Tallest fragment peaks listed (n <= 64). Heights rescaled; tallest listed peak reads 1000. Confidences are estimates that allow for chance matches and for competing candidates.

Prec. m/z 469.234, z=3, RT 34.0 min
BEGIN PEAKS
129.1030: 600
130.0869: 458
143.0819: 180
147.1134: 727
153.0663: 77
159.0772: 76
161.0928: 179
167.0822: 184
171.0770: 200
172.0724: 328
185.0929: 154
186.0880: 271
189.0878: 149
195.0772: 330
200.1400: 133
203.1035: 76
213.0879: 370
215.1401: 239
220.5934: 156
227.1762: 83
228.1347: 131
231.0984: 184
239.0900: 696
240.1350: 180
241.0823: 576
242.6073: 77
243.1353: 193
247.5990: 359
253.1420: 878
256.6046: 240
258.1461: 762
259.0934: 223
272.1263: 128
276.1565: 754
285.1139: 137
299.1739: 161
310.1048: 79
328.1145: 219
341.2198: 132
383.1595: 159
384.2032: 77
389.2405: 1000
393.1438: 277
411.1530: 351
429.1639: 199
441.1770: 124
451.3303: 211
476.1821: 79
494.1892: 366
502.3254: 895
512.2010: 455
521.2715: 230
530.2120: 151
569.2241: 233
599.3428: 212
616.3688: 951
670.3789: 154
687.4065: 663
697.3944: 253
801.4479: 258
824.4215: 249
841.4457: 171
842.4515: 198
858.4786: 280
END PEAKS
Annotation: 147.1134 -> y1 +K, 276.1565 -> y2 +E, 389.2405 -> y3 +L, 502.3254 -> y4 +L, 616.3688 -> y5 +N, 687.4065 -> y6 +A, 801.4479 -> y7 +N, 858.4786 -> y8 +G, 259.0934 -> b2 +EE, 129.1030 -> y1-H2O, 130.0869 -> y1-NH3, 258.1461 -> y2-H2O, 599.3428 -> y5-NH3, 670.3789 -> y6-NH3, 841.4457 -> y8-NH3, 241.0823 -> b2-H2O, 328.1145 -> b3-H2O, 429.1639 -> b4-H2O, 530.2120 -> b5-H2O, 231.0984 -> a2, 159.0772 -> TG internal, 161.0928 -> ST-CO internal, 171.0770 -> ST-H2O internal, 172.0724 -> GN internal, 185.0929 -> TT-H2O internal, 186.0880 -> NA internal, 189.0878 -> ST internal, 200.1400 -> NL-CO internal, 203.1035 -> TT internal, 215.1401 -> LE-CO internal, 227.1762 -> LL internal, 228.1347 -> NL internal, 243.1353 -> LE internal, 299.1739 -> ANL internal, 341.2198 -> NLL internal
Best hit: EESTTGNANLLEK 0.99
Mods: none
Chemical formula: C57H96N16O25
Theoretical neutral mass: 1404.6733 Da
Share of listed intensity explained: 62%
Backbone bonds with an ion: 9 of 12
From protein: Nucleolar protein 8 (NOL8, Q76FK4)
Location: 107-119
Taxon: Homo sapiens
Stretches of unproven order: S3-T5

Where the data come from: The sample under study is from Homo sapiens. Digestion protease: trypsin. The technique used to fragment the peptides was HCD.